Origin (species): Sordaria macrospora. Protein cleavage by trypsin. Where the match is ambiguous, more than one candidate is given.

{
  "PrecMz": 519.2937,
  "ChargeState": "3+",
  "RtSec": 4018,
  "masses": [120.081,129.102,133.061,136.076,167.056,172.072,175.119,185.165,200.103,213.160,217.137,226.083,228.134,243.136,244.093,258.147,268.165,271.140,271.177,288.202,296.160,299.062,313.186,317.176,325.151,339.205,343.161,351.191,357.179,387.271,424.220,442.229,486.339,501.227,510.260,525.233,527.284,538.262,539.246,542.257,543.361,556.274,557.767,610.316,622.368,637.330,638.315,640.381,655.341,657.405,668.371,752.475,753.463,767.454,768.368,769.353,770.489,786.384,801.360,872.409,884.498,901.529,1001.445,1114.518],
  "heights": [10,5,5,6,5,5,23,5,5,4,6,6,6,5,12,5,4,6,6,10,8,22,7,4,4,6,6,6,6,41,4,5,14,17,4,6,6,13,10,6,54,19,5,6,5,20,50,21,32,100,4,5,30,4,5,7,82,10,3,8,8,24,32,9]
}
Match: QAIENVMLNGVVIR
P(correct): 99%
Elemental formula: C67H118N20O20S; Precursor error: +2.6 ppm; Intensity explained: 77%; Backbone bonds with an ion: 12 of 13; Protein match: Ketoreductase domain-containing protein (SMACR_01574, A0A8S9A0C7); Protein's organism: Sordaria macrospora
Peak labels: int NG = 172.072, y(1) = 175.119, int VI-CO = 185.165, b(2) = 200.103, int VI = 213.160, int EN-H2O = 226.083, int LN = 228.134, int IE = 243.136, int EN = 244.093, int NGV = 271.140, y(2)-NH3 = 271.177, y(2) = 288.202, b(3)-NH3 = 296.160, b(3) = 313.186, int ENV-H2O = 325.151, int ENV = 343.161, int IEN = 357.179, y(3) = 387.271, b(4)-H2O = 424.220, b(4) = 442.229, y(4) = 486.339, b(5)-H2O = 538.262, b(5)-NH3 = 539.246, y(5) = 543.361, b(5) = 556.274, b(6)-H2O = 637.330, b(6)-NH3 = 638.315, y(6)-NH3 = 640.381, b(6) = 655.341, y(6) = 657.405, y(7)-NH3 = 753.463, b(7)-H2O = 768.368, b(7)-NH3 = 769.353, y(7) = 770.489, b(7) = 786.384, y(8)-NH3 = 884.498, y(8) = 901.529